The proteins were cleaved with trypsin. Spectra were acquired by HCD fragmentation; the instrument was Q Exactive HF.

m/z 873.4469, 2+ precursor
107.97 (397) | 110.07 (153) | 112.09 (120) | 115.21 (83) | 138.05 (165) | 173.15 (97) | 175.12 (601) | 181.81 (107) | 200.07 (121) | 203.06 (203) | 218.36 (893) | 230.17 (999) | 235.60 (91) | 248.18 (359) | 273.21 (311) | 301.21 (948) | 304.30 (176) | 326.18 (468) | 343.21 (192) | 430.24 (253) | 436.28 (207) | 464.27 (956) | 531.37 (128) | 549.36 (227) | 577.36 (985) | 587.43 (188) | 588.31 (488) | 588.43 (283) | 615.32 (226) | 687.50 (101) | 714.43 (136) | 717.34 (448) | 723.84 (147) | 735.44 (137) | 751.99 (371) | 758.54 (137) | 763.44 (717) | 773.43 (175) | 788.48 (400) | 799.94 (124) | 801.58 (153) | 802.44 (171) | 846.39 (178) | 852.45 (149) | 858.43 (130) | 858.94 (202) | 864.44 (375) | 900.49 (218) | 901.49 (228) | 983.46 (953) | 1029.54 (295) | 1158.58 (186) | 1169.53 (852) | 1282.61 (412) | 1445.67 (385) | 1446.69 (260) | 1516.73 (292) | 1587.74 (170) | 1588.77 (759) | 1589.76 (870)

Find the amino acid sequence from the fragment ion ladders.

In neutral form, the 2+ precursor at m/z 873.4469 has a mass of 1744.879 Da.

Starting from water plus a proton (19.018), the y series reads from the C-terminus:
y1 175.12: +156.10 = R
y3 343.21: +168.09 = maybe A + P; order not shown
y4 430.24: +87.03 = S
y6 588.31: +158.07 = maybe A + S, or G + T; order not shown
y8 846.39: +258.08 = maybe E + E
y9 983.46: +137.07 = H
y10 1169.53: +186.07 = W
y11 1282.61: +113.08 = L/I
y12 1445.67: +163.06 = Y
MH+ exceeds the last y ion by 300.22, corresponding to A with the terminal +229.16

b series, reading in from the N-terminus, initial value a proton (1.007):
b1 301.21: +300.20 = A with the terminal +229.16
b2 464.27: +163.06 = Y
b3 577.36: +113.09 = L/I
b4 763.44: +186.08 = W
b5 900.49: +137.05 = H
b6 1029.54: +129.05 = E
b7 1158.58: +129.04 = E

That gives (tmt)-AYLWHEE<158.07>S<168.09>R; these steps do not settle the rest. L stands for leucine or isoleucine, which have the same mass.

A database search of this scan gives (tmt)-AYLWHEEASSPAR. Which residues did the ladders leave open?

AS accounts for the 158.07 gap (calc. 158.069).
PA accounts for the 168.09 gap (calc. 168.090).
Its calculated mass is 1744.874 Da, and the precursor gives 1744.879.

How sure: confident, 99%
What each peak is:
175.12	y1+
343.21	y3+
430.24	y4+
588.31	y6+
846.39	y8+
983.46	y9+
1169.53	y10+
1282.61	y11+
1445.67	y12+
301.21	b1+
464.27	b2+
577.36	b3+
763.44	b4+
900.49	b5+
1029.54	b6+
1158.58	b7+
615.32	b8++
326.18	y3-NH3+
273.21	a1+
436.28	a2+
549.36	a3+
735.44	a4+
864.44	prec-H2O++
110.07	Imm-H
112.09	Imm-R-NH3
230.17	cleaved tag
901.49	b5+ M+1